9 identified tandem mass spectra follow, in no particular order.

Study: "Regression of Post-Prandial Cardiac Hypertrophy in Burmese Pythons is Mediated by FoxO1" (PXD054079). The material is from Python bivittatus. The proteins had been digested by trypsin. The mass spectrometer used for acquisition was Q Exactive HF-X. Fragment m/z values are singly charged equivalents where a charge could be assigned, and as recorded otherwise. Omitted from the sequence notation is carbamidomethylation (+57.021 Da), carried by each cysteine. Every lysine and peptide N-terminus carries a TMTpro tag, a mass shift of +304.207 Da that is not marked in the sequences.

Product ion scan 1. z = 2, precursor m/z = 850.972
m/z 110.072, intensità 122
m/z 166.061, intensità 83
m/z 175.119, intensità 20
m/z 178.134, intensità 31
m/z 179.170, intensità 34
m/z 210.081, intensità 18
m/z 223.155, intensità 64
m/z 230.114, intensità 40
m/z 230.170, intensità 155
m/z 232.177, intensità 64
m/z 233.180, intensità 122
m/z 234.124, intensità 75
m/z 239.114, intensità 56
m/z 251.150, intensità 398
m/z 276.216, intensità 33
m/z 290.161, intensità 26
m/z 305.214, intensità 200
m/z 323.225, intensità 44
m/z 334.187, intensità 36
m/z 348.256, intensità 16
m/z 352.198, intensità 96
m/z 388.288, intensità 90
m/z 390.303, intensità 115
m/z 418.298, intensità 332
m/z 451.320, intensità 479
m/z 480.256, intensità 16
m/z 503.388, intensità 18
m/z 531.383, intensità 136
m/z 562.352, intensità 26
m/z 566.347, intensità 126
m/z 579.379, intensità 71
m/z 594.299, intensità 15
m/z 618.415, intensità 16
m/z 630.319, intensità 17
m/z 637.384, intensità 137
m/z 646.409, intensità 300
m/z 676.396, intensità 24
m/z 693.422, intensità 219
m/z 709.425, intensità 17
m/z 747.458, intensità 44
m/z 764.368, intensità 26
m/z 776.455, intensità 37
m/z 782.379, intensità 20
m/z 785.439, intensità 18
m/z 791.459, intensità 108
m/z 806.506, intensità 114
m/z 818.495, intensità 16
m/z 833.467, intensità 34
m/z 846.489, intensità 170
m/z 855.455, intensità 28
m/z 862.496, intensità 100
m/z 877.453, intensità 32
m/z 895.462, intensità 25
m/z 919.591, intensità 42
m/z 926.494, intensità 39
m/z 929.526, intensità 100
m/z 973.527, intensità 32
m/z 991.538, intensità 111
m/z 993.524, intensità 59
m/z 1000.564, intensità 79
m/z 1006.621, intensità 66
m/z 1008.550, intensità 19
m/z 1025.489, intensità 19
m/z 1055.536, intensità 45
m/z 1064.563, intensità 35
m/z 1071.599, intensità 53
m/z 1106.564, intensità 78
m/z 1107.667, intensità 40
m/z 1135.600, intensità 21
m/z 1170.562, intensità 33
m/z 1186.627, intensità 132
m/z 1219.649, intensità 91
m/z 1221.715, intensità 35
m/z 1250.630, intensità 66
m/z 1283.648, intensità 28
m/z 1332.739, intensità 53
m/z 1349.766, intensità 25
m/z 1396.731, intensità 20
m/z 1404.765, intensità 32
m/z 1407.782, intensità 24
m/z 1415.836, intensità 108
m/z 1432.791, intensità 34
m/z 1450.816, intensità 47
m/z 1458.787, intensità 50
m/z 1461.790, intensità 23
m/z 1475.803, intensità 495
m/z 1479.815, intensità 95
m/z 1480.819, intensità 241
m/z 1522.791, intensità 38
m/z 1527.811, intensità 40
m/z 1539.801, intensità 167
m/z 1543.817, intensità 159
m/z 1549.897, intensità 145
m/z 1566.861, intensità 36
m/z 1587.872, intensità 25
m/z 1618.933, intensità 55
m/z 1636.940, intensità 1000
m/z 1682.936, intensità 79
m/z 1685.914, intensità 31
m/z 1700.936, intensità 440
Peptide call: LLDEAM[+15.9949]AADK
Assignment confidence: 99%
Fragment matches: 451.320 (y1); 1700.936 (precursor); 418.298 (b1); 646.409 (b3); 305.214 (whole tag); 846.489 (b5); 637.384 (y3); 531.383 (b2); 1186.627 (b9-CH4SO); 566.347 (y2); 390.303 (a1); 991.538 (y7-CH4SO); 791.459 (y5-CH4SO); 929.526 (b6-CH4SO); 862.496 (y6-CH4SO); 1219.649 (y9-CH4SO); 1000.564 (b7-CH4SO); 1106.564 (y8-CH4SO); 1250.630 (b9); 993.524 (b6); 1071.599 (b8-CH4SO); 1055.536 (y7); 926.494 (y6); 1064.563 (b7); 1170.562 (y8); 1283.648 (y9); 855.455 (y5); 1135.600 (b8); 503.388 (a2); 818.495 (a5); 618.415 (a3)

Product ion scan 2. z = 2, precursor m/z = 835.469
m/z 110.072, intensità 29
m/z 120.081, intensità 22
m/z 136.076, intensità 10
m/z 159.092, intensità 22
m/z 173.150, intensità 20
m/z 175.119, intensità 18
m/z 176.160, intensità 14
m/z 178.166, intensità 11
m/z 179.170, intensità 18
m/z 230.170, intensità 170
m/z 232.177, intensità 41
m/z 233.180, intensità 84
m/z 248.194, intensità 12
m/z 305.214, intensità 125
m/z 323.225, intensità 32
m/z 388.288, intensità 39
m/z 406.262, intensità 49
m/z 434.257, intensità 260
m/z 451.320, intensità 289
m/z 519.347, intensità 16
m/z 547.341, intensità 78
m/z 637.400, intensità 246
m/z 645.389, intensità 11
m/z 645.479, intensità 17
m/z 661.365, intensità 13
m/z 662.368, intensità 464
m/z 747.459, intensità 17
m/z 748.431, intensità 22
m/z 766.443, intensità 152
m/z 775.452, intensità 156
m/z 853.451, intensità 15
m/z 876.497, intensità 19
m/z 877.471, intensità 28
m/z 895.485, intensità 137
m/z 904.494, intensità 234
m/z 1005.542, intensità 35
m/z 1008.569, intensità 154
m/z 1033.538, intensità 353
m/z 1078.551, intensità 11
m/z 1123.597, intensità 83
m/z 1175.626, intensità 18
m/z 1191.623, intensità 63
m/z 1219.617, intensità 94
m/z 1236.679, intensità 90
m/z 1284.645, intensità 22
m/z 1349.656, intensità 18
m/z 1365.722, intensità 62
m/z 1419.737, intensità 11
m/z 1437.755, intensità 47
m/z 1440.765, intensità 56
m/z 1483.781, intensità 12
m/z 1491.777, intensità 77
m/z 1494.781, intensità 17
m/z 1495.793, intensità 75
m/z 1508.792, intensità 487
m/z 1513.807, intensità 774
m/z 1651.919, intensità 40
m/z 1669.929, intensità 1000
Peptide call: ELDIEEWK
Assignment confidence: 99%
Fragment matches: 1669.929 (precursor); 662.368 (b3); 1033.538 (b6); 451.320 (y1); 434.257 (b1); 637.400 (y2); 904.494 (b5); 775.452 (b4); 1008.569 (y5); 766.443 (y3); 895.485 (y4); 305.214 (whole tag); 1219.617 (b7); 1236.679 (y7); 1123.597 (y6); 547.341 (b2); 1191.623 (a7); 406.262 (a1); 1005.542 (a6); 877.471 (y4-H2O); 748.431 (y3-H2O); 159.092 (imm. W); 876.497 (a5); 747.459 (a4); 519.347 (a2)

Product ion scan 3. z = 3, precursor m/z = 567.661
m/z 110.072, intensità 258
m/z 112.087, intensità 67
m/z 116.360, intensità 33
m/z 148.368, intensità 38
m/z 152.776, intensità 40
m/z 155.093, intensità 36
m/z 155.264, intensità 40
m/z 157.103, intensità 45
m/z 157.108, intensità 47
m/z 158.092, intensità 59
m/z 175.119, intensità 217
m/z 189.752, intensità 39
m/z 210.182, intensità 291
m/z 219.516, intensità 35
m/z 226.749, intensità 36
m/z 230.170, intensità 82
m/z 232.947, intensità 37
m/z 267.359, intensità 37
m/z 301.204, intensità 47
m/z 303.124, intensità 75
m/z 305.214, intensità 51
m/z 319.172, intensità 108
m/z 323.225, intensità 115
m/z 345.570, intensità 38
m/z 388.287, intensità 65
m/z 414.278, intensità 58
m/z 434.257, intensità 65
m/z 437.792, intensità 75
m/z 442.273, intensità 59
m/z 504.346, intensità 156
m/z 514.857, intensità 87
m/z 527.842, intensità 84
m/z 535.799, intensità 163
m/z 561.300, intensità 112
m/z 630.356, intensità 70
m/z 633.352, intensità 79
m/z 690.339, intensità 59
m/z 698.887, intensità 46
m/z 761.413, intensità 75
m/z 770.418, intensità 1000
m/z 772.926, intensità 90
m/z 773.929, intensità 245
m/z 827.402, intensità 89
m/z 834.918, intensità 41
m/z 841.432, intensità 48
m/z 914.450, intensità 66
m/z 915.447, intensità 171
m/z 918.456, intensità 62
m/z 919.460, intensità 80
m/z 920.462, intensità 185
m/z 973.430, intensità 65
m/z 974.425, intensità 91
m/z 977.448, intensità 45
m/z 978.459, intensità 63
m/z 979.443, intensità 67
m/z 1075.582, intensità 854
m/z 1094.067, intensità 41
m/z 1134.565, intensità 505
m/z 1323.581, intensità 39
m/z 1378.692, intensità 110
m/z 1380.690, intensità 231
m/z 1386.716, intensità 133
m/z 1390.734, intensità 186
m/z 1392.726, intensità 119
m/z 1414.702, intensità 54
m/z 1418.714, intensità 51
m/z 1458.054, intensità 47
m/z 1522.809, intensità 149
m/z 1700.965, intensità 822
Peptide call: HKHEIESGR
Assignment confidence: 90%
Fragment matches: 1700.965 (precursor); 110.072 (imm. H); 175.119 (y1); 561.300 (y5); 319.172 (y3); 827.402 (y7); 437.792 (b2++); 630.356 (y8++); 112.087 (imm. R-NH3); 442.273 (b1); 158.092 (y1-NH3); 690.339 (y6); 414.278 (a1); 305.214 (whole tag); 157.108 (y1-H2O)

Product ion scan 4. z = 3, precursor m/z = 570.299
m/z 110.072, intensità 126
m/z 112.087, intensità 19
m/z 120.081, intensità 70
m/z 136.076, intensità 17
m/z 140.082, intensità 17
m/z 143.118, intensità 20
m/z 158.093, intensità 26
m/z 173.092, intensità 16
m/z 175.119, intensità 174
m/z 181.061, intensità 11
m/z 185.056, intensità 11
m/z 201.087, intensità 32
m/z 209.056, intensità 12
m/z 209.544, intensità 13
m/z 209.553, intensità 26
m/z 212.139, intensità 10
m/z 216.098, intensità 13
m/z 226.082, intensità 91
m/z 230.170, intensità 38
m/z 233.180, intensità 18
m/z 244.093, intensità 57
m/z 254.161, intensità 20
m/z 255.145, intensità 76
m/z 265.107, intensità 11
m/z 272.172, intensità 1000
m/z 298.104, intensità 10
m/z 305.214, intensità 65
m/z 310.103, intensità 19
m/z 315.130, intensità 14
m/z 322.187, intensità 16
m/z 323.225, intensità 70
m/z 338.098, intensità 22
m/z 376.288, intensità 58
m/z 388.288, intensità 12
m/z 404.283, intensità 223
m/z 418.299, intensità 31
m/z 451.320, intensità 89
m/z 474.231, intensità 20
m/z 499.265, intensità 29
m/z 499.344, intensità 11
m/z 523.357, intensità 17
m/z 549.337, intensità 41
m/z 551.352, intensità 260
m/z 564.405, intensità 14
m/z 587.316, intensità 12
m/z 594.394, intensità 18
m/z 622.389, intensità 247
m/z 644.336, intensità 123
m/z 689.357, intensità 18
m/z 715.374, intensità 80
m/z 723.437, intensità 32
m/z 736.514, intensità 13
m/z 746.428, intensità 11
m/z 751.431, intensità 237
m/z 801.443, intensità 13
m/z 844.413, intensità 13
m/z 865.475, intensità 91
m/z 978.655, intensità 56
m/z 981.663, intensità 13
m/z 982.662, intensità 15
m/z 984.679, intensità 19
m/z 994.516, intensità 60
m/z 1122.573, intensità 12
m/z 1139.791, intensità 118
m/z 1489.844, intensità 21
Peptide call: VFAENEAGLSDPR
Assignment confidence: 99%
Fragment matches: 272.172 (y2); 551.352 (b2); 622.389 (b3); 751.431 (b4); 404.283 (b1); 175.119 (y1); 644.336 (y6); 865.475 (b5); 226.082 (internal EN-H2O); 715.374 (y7); 255.145 (y2-NH3); 120.081 (imm. F); 305.214 (whole tag); 994.516 (b6); 376.288 (a1); 244.093 (internal EN); 201.087 (internal AE); 723.437 (a4); 158.093 (y1-NH3); 254.161 (y2-H2O); 474.231 (y4); 112.087 (imm. R-NH3); 594.394 (a3); 523.357 (a2); 173.092 (internal AE-CO); 315.130 (internal AEN); 216.098 (internal EN-CO); 844.413 (y8); 1122.573 (b8); 587.316 (y5)

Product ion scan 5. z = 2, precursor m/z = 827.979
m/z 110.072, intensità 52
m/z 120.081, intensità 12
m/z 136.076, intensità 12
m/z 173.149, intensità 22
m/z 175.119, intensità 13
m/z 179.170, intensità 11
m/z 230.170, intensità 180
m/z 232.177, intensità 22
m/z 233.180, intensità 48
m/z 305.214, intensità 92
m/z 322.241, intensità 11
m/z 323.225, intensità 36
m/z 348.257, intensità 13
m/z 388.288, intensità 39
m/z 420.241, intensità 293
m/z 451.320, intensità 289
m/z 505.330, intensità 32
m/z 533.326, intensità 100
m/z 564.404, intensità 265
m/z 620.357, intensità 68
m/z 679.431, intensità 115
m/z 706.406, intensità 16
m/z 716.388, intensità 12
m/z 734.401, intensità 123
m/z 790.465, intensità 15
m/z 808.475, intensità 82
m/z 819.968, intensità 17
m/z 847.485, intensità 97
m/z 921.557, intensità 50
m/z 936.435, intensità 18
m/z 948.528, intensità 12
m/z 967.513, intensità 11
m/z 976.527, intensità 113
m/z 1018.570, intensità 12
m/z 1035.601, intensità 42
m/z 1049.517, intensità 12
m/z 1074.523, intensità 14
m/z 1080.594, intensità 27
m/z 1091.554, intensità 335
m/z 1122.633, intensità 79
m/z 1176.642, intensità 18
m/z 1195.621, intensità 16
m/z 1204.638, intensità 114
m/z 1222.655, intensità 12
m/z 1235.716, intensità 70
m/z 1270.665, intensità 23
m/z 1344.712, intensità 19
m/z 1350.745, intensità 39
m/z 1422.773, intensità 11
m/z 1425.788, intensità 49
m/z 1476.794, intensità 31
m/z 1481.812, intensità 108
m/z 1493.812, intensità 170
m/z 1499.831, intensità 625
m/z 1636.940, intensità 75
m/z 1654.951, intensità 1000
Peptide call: DISNLEDIK
Assignment confidence: 99%
Fragment matches: 1654.951 (precursor); 1091.554 (b7); 420.241 (b1); 451.320 (y1); 564.404 (y2); 734.401 (b4); 679.431 (y3); 1204.638 (b8); 976.527 (b6); 533.326 (b2); 847.485 (b5); 305.214 (whole tag); 808.475 (y4); 1122.633 (y7); 1235.716 (y8); 620.357 (b3); 921.557 (y5); 1035.601 (y6); 505.330 (a2); 1176.642 (a8); 706.406 (a4); 790.465 (y4-H2O); 1074.523 (b7-NH3); 716.388 (b4-H2O); 948.528 (a6); 1018.570 (y6-NH3)

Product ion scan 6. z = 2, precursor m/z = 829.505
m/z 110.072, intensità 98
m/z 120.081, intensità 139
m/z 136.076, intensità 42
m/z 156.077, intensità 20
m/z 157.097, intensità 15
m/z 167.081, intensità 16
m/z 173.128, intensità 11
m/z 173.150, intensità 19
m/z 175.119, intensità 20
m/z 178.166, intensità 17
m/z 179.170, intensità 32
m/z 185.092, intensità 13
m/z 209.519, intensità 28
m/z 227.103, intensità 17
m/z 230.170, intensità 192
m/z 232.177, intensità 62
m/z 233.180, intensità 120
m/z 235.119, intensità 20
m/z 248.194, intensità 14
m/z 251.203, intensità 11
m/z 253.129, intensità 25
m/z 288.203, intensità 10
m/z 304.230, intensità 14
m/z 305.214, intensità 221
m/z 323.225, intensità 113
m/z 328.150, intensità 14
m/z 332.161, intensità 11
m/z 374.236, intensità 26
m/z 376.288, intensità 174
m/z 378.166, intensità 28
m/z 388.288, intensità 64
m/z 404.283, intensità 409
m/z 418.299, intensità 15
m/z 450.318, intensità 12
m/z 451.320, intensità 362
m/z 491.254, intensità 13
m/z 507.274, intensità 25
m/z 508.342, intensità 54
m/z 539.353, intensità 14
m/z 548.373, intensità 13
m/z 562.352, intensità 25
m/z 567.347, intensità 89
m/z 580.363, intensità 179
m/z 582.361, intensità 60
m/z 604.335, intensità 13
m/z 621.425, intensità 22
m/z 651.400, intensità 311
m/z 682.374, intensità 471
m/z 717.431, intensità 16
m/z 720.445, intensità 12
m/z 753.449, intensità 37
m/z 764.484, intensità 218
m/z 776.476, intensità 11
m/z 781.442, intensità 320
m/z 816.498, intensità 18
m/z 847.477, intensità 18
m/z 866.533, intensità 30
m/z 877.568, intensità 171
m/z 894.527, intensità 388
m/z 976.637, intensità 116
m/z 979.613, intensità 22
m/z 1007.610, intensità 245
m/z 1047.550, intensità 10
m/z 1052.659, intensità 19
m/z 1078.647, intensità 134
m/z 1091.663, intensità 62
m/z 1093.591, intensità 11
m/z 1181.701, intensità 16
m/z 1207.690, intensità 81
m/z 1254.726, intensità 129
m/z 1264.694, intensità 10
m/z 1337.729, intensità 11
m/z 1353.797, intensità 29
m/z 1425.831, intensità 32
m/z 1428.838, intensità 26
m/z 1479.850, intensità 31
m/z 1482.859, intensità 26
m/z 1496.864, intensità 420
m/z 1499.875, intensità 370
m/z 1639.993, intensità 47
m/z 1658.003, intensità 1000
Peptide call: VYDVLLAEK
Assignment confidence: 99%
Fragment matches: 1658.003 (precursor); 682.374 (b3); 404.283 (b1); 894.527 (b5); 451.320 (y1); 781.442 (b4); 651.400 (y3); 1007.610 (b6); 305.214 (whole tag); 764.484 (y4); 580.363 (y2); 376.288 (a1); 877.568 (y5); 1078.647 (b7); 1254.726 (y8); 976.637 (y6); 567.347 (b2); 1207.690 (b8); 1091.663 (y7); 136.076 (imm. Y); 753.449 (a4); 866.533 (a5); 378.166 (internal YDV); 374.236 (y4-NH3++); 562.352 (y2-H2O); 979.613 (a6); 539.353 (a2); 491.254 (internal YDVL)

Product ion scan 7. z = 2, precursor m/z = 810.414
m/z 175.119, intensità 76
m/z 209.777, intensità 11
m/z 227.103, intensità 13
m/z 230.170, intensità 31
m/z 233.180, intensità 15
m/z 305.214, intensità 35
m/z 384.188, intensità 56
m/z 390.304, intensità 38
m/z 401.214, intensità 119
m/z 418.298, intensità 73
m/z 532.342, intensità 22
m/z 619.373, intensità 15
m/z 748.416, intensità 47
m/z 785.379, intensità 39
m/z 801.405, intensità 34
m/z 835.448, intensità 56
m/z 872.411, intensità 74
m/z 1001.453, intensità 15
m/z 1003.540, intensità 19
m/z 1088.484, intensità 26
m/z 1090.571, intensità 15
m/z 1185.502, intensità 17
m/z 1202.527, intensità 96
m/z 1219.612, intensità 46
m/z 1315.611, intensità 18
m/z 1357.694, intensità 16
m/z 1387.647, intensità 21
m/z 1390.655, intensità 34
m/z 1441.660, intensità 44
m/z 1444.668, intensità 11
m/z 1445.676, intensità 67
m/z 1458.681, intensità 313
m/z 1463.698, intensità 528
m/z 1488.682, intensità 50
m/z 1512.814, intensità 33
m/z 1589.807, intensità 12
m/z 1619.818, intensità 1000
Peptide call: INSESPASEPER
Assignment confidence: 99%
Fragment matches: 1619.818 (precursor); 401.214 (y3); 1202.527 (y11); 175.119 (y1); 872.411 (y8); 418.298 (b1); 835.448 (b5); 384.188 (y3-NH3); 748.416 (b4); 1219.612 (b9); 785.379 (y7); 390.304 (a1); 305.214 (whole tag); 801.405 (precursor-H2O++); 1088.484 (y10); 532.342 (b2); 1003.540 (b7); 1185.502 (y11-NH3); 1001.453 (y9); 619.373 (b3); 1090.571 (b8)

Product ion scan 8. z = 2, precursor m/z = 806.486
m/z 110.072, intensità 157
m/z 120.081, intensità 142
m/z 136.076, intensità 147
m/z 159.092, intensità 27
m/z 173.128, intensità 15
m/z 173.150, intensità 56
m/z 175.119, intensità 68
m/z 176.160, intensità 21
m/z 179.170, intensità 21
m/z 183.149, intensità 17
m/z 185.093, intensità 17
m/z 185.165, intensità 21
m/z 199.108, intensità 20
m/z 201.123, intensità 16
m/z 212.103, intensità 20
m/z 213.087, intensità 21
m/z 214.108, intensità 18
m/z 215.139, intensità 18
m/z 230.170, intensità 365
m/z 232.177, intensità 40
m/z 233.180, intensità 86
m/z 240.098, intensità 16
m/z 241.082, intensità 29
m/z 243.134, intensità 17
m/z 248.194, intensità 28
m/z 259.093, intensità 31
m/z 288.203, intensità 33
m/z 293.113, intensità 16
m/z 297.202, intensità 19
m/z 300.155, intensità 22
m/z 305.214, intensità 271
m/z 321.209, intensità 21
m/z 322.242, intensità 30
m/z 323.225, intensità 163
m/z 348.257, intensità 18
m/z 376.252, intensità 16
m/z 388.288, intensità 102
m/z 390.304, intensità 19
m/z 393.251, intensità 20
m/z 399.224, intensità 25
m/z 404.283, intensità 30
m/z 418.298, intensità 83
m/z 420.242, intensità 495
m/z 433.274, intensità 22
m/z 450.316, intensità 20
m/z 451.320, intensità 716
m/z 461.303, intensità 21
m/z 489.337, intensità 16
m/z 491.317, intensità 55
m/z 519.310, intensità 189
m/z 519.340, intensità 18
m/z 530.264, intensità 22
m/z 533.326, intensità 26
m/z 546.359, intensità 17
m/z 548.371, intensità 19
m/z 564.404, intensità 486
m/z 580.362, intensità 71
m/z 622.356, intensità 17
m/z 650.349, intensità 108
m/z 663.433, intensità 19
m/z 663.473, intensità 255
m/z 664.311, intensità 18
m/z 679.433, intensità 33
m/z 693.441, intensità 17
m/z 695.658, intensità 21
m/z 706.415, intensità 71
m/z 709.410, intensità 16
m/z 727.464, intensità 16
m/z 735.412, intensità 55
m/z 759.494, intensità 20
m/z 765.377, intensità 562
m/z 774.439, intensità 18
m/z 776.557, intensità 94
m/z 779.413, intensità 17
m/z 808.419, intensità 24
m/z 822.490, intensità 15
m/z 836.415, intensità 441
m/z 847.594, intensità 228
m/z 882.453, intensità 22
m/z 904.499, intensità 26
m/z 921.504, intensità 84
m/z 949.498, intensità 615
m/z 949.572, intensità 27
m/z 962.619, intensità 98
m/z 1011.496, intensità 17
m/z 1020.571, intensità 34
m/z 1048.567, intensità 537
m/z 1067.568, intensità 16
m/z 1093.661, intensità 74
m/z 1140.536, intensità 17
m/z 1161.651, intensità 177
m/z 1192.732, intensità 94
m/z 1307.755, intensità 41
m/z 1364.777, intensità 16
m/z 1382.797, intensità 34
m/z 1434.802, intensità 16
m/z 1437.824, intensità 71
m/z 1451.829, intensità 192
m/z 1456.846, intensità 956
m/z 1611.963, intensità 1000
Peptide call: DVMDALVLK
Assignment confidence: 99%
Fragment matches: 1611.963 (precursor); 451.320 (y1); 949.498 (b6); 765.377 (b4); 1048.567 (b7); 420.242 (b1); 564.404 (y2); 836.415 (b5); 305.214 (whole tag); 663.473 (y3); 847.594 (y5); 519.310 (b2); 1161.651 (b8); 650.349 (b3); 962.619 (y6); 776.557 (y4); 1192.732 (y8); 921.504 (a6); 1093.661 (y7); 491.317 (a2); 1020.571 (a7); 399.224 (internal DALV); 808.419 (a5); 300.155 (internal DAL); 622.356 (a3)

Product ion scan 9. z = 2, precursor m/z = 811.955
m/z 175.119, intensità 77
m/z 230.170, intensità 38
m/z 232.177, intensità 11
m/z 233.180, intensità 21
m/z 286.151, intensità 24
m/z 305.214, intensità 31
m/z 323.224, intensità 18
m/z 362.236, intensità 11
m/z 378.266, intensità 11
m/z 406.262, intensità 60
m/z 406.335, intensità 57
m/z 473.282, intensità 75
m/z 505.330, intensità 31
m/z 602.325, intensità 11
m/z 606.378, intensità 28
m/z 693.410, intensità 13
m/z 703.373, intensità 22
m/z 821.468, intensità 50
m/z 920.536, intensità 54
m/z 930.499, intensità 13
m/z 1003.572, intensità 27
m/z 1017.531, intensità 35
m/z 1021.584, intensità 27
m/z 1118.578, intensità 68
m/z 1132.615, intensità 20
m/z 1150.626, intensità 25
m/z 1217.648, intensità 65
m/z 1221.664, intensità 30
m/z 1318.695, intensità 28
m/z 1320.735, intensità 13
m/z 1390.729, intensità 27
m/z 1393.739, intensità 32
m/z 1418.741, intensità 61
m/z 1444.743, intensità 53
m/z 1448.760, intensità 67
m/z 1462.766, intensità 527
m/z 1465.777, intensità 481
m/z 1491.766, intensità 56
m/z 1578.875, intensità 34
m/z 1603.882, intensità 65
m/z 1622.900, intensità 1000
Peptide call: TVTSQVTEAVQR
Assignment confidence: 99%
Fragment matches: 1622.900 (precursor); 175.119 (y1); 473.282 (y4); 1118.578 (y10); 1217.648 (y11); 406.262 (b1); 920.536 (b6); 821.468 (b5); 1017.531 (y9); 505.330 (b2); 305.214 (whole tag); 1221.664 (b9); 606.378 (b3); 1003.572 (b7-H2O); 1021.584 (b7); 1150.626 (b8); 286.151 (y2-NH3); 703.373 (y6); 1132.615 (b8-H2O); 1320.735 (b10); 693.410 (b4); 930.499 (y8); 602.325 (y5); 378.266 (a1)